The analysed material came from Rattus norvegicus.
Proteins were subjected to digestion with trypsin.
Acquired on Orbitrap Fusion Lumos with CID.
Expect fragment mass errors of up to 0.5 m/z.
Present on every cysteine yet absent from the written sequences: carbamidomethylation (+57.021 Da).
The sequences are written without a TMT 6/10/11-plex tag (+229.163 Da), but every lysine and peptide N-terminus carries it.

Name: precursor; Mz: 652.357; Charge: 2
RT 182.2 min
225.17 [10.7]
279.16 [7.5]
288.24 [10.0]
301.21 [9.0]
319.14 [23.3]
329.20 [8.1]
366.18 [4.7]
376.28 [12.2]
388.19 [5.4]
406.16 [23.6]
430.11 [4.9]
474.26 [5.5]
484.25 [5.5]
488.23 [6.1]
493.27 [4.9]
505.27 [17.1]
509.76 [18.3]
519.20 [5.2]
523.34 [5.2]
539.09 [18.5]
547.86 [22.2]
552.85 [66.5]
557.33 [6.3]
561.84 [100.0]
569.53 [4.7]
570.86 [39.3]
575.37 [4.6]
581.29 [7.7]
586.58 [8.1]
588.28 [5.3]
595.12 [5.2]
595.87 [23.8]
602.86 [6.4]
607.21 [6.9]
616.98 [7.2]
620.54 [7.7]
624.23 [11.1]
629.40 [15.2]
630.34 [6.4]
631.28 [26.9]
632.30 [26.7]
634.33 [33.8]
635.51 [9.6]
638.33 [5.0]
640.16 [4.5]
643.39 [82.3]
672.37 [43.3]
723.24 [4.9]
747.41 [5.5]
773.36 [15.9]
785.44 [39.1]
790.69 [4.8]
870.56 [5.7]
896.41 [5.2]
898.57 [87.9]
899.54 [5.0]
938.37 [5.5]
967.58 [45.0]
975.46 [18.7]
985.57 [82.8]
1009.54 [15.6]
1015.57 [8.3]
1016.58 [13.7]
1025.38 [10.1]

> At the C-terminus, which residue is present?
Y = tyrosine.

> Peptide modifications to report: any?
No, none to report.

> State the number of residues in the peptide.
Residues: 9.

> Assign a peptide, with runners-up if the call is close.
VVEDLISHY (99%)

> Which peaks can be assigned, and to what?
301.21 -> a1; 319.14 -> y2; 329.20 -> b1; 388.19 -> y3-H2O; 406.16 -> y3; 488.23 -> y8(2+); 519.20 -> y4; 557.33 -> b3; 561.84 -> b8(2+); 632.30 -> y5; 643.39 -> prec-H2O(2+); 672.37 -> b4; 747.41 -> y6; 785.44 -> b5; 870.56 -> a6; 898.57 -> b6; 899.54 -> b6 iso1; 967.58 -> b7-H2O; 975.46 -> y8; 985.57 -> b7

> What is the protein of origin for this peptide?
Arf-GAP with Rho-GAP domain, ANK repeat and PH domain-containing protein 1 (Arap1, A0A8I6AQA1), residues 1131 to 1139; it is shared, with other genes numbering 1.

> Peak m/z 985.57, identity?
m/z 985.57 corresponds to b7, i.e. the first 7 residues (VVEDLIS), charge 1+.

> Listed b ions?
b1, b3, b4, b5, b6, b7 and b8.

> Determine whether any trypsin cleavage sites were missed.
None were missed.